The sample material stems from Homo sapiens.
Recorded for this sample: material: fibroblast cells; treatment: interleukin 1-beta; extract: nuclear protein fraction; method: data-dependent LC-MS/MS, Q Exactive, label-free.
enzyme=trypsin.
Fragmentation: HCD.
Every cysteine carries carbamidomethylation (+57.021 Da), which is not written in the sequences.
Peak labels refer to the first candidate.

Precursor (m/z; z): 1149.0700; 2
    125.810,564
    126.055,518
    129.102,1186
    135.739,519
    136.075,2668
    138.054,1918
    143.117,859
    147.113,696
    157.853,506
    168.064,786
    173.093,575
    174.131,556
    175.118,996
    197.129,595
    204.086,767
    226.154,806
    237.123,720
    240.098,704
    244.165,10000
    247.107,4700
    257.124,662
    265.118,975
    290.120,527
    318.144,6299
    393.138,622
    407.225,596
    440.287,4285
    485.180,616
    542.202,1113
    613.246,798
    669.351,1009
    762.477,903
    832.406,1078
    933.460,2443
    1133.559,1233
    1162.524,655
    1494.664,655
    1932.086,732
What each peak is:
- y1-H2O, 129.102
- imm. Y, 136.075
- y1, 147.113
- int TA, 173.093
- int PV, 197.129
- y2-H2O, 226.154
- a2, 237.123
- y2, 244.165
- b2-H2O, 247.107
- int QQ, 257.124
- b2, 265.118
- b3-H2O, 318.144
- int YGGD, 393.138
- y4, 440.287
- y7, 669.351
- y8, 832.406
- y9, 933.460
Assignment: YTAVQQGNMAVTVTYGGDPVPK via the M+1 peak
Confidence: 90%
Elemental formula: C101H158N26O33S; Calculated mass: 2295.1205 Da; Source protein: Filamin-C (FLNC, Q14315); Species: Homo sapiens; Observed mass: 2296.125 Da (M+1 peak); Order not fixed by the main ion series: Y1-T2, A3-V13, G16-D18, P19-V20